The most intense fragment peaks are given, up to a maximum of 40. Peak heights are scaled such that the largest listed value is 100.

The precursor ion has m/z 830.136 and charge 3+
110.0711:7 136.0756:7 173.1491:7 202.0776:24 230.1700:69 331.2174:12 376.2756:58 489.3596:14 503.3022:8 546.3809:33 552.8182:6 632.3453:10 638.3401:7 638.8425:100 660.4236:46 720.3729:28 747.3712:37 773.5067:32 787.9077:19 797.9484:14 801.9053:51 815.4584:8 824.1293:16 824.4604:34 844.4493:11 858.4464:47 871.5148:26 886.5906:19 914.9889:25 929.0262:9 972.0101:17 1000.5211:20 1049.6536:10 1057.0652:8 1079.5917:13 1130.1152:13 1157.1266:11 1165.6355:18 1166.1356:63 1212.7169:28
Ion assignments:
- y1 +K[+229.1629], 376.28
- y2 +I, 489.36
- y3 +G, 546.38
- y4 +N, 660.42
- y5 +L, 773.51
- y6 +L, 886.59
- y7 +Y, 1049.65
- y8 +Y, 1212.72
- y11++ +K[+229.1629]GD, 871.51
- y12++ +D, 929.03
- y15++ +TAE, 1079.59
- b1 +[+229.1629]-T, 331.22
- b3 +TA, 503.30
- b4 +E, 632.35
- b5 +D, 747.37
- b6++ +K[+229.1629], 552.82
- b8++ +GD, 638.84
- b9++ +Y, 720.37
- b10++ +Y, 801.91
- b11++ +L, 858.45
- b12++ +L, 914.99
- b13++ +N, 972.01
- b14++ +G, 1000.52
- b15++ +I, 1057.07
- precursor-H2O+++, 824.13
- precursor-NH3+++, 824.46
- immonium Y, 136.08
- cleaved tag, 230.17
What it could be:
* [+229.1629]-TTAEDK[+229.1629]GDYYLLNGIK[+229.1629] [99%]
Modified residues: a TMT 6/10/11-plex tag on the N-terminus, a TMT 6/10/11-plex tag on K6 and a TMT 6/10/11-plex tag on K16 | Molecular formula: C104[13C]12H185N22[15N]3O34 | Neutral mass: 2487.386 Da

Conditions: Species of origin: Chryseobacterium sp. P567. Conditions of this sample: strain: WX1; material: cells; time: 24 h; medium: doxycycline degradation medium. Peptides were generated by digestion with trypsin. Fragmentation: HCD; instrument: Orbitrap Exploris 480.